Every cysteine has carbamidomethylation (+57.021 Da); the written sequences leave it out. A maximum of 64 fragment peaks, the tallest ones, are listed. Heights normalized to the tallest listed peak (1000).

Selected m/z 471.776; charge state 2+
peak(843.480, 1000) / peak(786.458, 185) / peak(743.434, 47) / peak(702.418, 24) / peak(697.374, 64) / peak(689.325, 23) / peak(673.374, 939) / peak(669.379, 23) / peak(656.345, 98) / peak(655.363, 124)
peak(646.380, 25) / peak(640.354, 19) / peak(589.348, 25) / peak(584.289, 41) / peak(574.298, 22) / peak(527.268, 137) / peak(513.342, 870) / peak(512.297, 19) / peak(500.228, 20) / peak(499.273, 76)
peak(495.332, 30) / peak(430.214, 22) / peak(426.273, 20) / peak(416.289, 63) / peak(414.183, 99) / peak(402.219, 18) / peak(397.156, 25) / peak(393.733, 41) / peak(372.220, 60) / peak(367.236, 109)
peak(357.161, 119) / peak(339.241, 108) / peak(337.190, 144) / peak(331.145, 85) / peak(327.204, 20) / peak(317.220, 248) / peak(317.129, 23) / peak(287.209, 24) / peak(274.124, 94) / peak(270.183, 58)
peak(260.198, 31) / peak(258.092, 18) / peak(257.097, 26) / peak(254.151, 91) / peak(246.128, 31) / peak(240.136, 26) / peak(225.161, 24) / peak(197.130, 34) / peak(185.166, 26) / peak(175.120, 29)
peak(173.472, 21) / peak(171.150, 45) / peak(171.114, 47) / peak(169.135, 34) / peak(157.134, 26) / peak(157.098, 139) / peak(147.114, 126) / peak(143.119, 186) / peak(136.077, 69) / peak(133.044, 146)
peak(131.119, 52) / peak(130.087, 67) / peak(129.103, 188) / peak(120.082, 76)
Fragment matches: 147.114 (y(1) +K) | 260.198 (y(2) +I) | 317.220 (y(3) +G) | 416.289 (y(4) +V) | 513.342 (y(5) +P) | 673.374 (y(6) +C) | 337.190 (y(6)^2+) | 786.458 (y(7) +I) | 393.733 (y(7)^2+) | 843.480 (y(8) +G) | 157.098 (b(2) +VG) | 270.183 (b(3) +I) | 430.214 (b(4) +C) | 527.268 (b(5) +P) | 130.087 (y(1)-NH3) | 656.345 (y(6)-NH3) | 129.103 (a(2)) | 402.219 (a(4)) | 499.273 (a(5)) | 143.119 (int GI-CO) | 169.135 (int PV-CO) | 171.114 (int GI) | 197.130 (int PV) | 246.128 (int IC-CO) | 254.151 (int PVG) | 258.092 (int CP) | 274.124 (int IC) | 331.145 (int GIC) | 357.161 (int CPV) | 367.236 (int PVGI) | 414.183 (int CPVG) | 133.044 (Imm-C(cam))
Plausible peptides:
1. VGICPVGIK: 99%
Modifications: only the fixed ones
Monoisotopic mass: 941.5368 Da
Explained intensity: 82%
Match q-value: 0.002
Taxon: Kuenenia stuttgartiensis
Precursor neutral mass: 941.537 Da
Specificity: one end was not made by the enzyme
Residues whose order the peaks leave open: none

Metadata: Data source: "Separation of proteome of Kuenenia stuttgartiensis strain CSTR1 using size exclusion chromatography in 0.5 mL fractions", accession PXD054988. Sample origin: Candidatus Kuenenia stuttgartensis. Cell extract of the anammox bacterium Kuenenia stuttgartiensis strain CSTR1 was separated by size exclusion chromatography into 0.5 mL fractions. Each fraction and the crude extract were analysed by shotgun proteomics to map protein elution profiles. Sample details: run type: fraction series; strain: CSTR1; material: cell extract; extract: size exclusion fraction F3 (0.5 mL); fraction: F3. The digest was prepared with trypsin. Acquisition details: instrument Orbitrap Fusion, fragmentation HCD.